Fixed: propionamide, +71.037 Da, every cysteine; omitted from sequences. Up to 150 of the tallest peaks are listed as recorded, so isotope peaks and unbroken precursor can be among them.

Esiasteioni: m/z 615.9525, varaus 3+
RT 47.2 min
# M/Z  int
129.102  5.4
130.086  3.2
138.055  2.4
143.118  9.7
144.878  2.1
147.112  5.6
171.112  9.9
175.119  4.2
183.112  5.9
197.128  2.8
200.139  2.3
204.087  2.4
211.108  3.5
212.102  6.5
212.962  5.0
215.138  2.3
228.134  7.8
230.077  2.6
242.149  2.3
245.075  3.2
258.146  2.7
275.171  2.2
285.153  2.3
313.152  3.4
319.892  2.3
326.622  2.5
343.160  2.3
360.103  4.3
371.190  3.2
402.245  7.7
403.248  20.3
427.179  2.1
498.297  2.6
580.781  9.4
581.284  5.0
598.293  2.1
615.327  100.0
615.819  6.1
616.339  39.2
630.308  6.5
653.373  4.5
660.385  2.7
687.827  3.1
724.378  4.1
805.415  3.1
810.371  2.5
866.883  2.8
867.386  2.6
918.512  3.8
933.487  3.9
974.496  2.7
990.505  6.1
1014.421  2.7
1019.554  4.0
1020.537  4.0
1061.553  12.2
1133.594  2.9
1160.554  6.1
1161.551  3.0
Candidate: LNDEDVGECFHQIQK - secure, 99%
PTMs: only the fixed ones
Elemental formula: C78H120N22O28S
Precursor error: -0.3 ppm
Matched intensity: 22%
Protein's organism: Bos taurus
Identified fragments: y1-18 (129.102), y1-17 (130.086), y1 (147.112), a2 (200.139), b2-17 (211.108), b2 (228.134), y2-17 (258.146), y2 (275.171), b3 (343.160), DED internal (360.103), y9^2 (580.781), y9^2 isotope (581.284), y10^2 (630.308), y5 (653.373), y11^2 (687.827), y14^2 (866.883), y14^2 isotope (867.386), y7 (974.496), y9 (1160.554), y9 isotope (1161.551)

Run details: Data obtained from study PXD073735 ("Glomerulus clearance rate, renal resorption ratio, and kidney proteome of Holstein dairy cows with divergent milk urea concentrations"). The biological material was derived from Bos taurus. The sample: strain: German Holstein; material: kidney cortex and medulla; medium: total mixed ration, 15% crude protein. The proteins underwent trypsin digestion. Acquired on Q Exactive HF.